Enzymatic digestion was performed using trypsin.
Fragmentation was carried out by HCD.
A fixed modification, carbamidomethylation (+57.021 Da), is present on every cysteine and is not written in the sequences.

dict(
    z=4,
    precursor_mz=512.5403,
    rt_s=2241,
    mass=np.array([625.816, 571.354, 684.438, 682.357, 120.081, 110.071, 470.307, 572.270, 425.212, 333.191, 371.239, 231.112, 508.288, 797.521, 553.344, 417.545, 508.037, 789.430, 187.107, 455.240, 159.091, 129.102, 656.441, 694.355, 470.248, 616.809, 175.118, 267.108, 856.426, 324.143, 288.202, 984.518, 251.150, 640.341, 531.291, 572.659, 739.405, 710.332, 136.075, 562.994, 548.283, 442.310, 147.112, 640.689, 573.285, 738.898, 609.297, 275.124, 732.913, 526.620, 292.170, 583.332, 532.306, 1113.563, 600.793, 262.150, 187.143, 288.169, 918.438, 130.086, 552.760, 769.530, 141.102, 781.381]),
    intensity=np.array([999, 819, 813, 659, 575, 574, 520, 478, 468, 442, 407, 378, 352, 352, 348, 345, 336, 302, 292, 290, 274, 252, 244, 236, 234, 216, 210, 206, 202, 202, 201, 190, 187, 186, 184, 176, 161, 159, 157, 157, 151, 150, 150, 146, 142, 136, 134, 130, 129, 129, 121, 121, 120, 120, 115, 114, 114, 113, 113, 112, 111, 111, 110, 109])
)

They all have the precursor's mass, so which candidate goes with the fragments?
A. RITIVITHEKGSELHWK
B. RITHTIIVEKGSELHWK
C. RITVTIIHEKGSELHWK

The answer is C, RITVTIIHEKGSELHWK. Matching b and y ions: 14 for A, 11 for B and 21 for C.

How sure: 99%
Peaks accounted for:
147.112 → y1
333.191 → y2
470.248 → y3
583.332 → y4
292.170 → y4²⁺
856.426 → y7
984.518 → y8
1113.563 → y9
625.816 → y10²⁺
417.545 → y10³⁺
682.357 → y11²⁺
455.240 → y11³⁺
738.898 → y12²⁺
789.430 → y13²⁺
526.620 → y13³⁺
371.239 → b3
470.307 → b4
571.354 → b5
684.438 → b6
797.521 → b7
732.913 → b13²⁺
129.102 → y1-H2O
130.086 → y1-NH3
548.283 → y9-H2O²⁺
616.809 → y10-H2O²⁺
553.344 → b5-H2O
442.310 → a4
656.441 → a6
769.530 → a7
508.037 → p-H2O⁴⁺
508.288 → p-NH3⁴⁺
251.150 → internal-IH
267.108 → internal-HE
324.143 → internal-HW
110.071 → immonium H
159.091 → immonium W
739.405 → y12²⁺ M+1